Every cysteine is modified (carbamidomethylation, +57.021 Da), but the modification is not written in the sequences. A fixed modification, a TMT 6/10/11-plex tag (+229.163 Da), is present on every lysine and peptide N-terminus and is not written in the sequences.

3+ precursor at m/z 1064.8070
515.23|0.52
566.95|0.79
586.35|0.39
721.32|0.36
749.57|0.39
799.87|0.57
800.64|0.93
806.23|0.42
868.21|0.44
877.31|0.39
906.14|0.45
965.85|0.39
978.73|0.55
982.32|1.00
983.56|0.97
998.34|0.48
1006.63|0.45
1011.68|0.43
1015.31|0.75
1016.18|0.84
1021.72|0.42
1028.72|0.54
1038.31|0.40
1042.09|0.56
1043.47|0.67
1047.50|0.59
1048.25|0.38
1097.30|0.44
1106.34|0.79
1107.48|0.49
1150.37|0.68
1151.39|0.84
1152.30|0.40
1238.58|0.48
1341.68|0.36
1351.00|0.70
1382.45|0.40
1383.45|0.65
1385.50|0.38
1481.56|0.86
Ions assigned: none made
First choice: unassigned
Neutral mass: 3191.399 Da

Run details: Material from Saccharomyces cerevisiae was analysed. Recorded for this sample: run type: fraction series; method: TMT 2-plex, multinotch SPS-MS3, Orbitrap Fusion; fraction: super-fraction 7. MS2 resolution: low (0.5 m/z tolerance).